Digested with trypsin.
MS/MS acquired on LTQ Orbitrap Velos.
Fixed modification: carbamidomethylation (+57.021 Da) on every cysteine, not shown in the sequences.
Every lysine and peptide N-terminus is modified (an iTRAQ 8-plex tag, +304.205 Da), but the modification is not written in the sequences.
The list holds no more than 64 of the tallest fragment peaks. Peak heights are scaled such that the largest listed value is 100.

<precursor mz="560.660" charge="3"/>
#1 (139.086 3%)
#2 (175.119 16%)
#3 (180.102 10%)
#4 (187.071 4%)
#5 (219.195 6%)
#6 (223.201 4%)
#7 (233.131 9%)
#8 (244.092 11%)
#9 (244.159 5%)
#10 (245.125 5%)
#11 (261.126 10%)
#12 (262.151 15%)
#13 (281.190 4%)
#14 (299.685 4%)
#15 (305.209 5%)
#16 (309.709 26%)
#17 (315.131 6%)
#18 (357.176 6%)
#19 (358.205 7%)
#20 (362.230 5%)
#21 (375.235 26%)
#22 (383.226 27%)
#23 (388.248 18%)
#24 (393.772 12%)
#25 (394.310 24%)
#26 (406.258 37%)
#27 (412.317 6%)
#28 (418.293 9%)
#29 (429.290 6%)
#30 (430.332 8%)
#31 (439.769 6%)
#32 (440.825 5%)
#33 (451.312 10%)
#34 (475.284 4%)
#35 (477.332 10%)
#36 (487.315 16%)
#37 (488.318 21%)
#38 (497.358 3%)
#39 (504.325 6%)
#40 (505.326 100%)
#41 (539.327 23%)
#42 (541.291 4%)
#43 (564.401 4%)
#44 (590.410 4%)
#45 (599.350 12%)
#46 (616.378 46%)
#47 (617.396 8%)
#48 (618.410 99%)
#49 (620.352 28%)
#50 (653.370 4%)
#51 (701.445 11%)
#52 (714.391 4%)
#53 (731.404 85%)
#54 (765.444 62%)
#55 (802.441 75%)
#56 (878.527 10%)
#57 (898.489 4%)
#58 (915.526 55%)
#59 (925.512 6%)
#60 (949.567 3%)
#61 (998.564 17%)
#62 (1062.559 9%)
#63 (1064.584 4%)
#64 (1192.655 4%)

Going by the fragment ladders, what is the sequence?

The 3+ precursor ion, m/z 560.660, has neutral mass 1678.958 Da.

The y series goes from the C-terminus, and its starting value is water plus a proton (19.018):
y1 175.119: +156.101 = R
y2 262.151: +87.032 = S
y3 375.235: +113.084 = L/I
y4 488.318: +113.083 = L/I
y5 616.378: +128.060 = Q
y6 731.404: +115.026 = D
y7 802.441: +71.037 = A
y8 915.526: +113.085 = L/I
y9 1062.559: +147.033 = M(+15.99)
Last y -> MH+ (whole peptide): 617.41 = unidentified residues

b series, read from the N-terminus, beginning at a proton (1.007):
b1 406.258: +405.251 = T with the terminal +304.21
b2 505.326: +99.068 = V
b3 618.410: +113.084 = L/I
b4 765.444: +147.034 = M(+15.99)
b5 878.527: +113.083 = L/I
b6 949.567: +71.040 = A
b7 1064.584: +115.017 = D
b8 1192.655: +128.071 = Q

The peptide that matches is TVLM(ox)LADQLLSR, with a calculated mass of 1678.959 Da. These steps cannot tell L from I.

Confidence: near certain, 99%
Peak identities:
  175.119 y1
  187.071 int AD
  233.131 int LM(ox)-CO
  244.092 int DQ
  245.125 y2-NH3
  261.126 int LM(ox)
  262.151 y2
  299.685 y5-H2O 2+
  315.131 int ADQ
  357.176 int DQL
  358.205 y3-NH3
  375.235 y3
  406.258 b1
  477.332 a2
  487.315 b2-H2O
  488.318 y4
  505.326 b2
  539.327 precursor-CH4SO 3+
  590.410 a3
  599.350 y5-NH3
  616.378 y5
  618.410 b3
  701.445 b4-CH4SO
  731.404 y6
  765.444 b4
  802.441 y7
  878.527 b5
  898.489 y8-NH3
  915.526 y8
  949.567 b6
  998.564 y9-CH4SO
  1062.559 y9
  1064.584 b7
  1192.655 b8